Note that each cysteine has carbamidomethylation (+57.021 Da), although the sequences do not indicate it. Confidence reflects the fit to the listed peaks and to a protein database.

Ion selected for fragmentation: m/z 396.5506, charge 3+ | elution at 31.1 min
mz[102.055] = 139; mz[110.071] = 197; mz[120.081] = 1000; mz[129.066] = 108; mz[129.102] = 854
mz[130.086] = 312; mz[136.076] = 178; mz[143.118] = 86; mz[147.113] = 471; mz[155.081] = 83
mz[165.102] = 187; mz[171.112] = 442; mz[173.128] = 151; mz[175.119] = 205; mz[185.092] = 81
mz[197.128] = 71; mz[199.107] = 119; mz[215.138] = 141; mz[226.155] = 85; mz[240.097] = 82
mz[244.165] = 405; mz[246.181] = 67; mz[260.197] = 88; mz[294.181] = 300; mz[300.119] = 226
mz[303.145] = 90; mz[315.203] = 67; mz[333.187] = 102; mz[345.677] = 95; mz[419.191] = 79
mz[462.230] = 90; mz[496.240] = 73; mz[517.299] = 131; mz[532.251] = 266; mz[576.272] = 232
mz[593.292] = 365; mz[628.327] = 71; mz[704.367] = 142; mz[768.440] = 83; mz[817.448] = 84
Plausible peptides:
#1 IEQLKNEASR	90%
Mods: none | Molecular formula: C49H86N16O18 | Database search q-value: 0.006
Peak assignments: 102.055 imm(E); 175.119 y1; 215.138 a2; 333.187 y3; 462.230 y4; 576.272 y5; 704.367 y6; 817.448 y7

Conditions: The sample derives from Arabidopsis thaliana. Digestion protease: trypsin. The measurements used Q Exactive Plus as the mass spectrometer and HCD for fragmentation.